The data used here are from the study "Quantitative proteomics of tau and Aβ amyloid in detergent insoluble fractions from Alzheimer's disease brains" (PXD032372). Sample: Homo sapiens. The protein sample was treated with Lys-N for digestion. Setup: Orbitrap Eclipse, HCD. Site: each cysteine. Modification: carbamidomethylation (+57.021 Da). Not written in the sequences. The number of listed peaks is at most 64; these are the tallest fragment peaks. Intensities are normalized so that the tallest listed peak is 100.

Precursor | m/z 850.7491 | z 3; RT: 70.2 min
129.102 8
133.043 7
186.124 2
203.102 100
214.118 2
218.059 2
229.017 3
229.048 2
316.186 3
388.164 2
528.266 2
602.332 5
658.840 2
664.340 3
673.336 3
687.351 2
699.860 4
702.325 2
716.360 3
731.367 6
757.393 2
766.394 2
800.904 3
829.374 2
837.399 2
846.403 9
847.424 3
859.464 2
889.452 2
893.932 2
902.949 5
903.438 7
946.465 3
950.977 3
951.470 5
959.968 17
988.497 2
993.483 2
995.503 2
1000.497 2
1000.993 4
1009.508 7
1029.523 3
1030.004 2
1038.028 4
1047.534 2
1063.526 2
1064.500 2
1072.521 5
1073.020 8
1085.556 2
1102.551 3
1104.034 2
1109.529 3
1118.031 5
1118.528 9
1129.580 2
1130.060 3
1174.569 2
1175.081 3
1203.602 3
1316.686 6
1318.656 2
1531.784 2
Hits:
- KTVCIEKNETLGGTCLNVGCIPS | very high, 99%
Modified residues: only the fixed ones
Calculated mass: 2549.2288 Da
Error: -1.3 ppm
Bonds covered: 15 of 22
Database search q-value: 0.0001
Source protein: Dihydrolipoyl dehydrogenase, mitochondrial (DLD, P09622)
Protein's organism: Homo sapiens
Peaks accounted for: 203.102 y2, 959.968 b17^2, 846.403 b15^2, 1118.528 b20^2 M+1, 1009.508 b18^2, 133.043 Imm-C(cam), 731.367 b6, 1316.686 b11, 1118.031 b20^2, 902.949 b16^2, 602.332 b5, 951.470 b17-NH3^2, 1000.993 b18-NH3^2, 1038.028 b19^2, 316.186 y3, 1109.529 b20-NH3^2, 950.977 b17-H2O^2, 1203.602 b10, 1102.551 b9, 388.164 int CLN, 766.394 b14^2, 893.932 b16-H2O^2, 859.464 b7, 658.840 b11^2, 837.399 b15-H2O^2, 687.351 b12^2, 1531.784 b14, 757.393 b14-H2O^2, 218.059 int GC, 1174.569 b21^2, 214.118 int NV, 186.124 int NV-CO, 1000.497 b18-H2O^2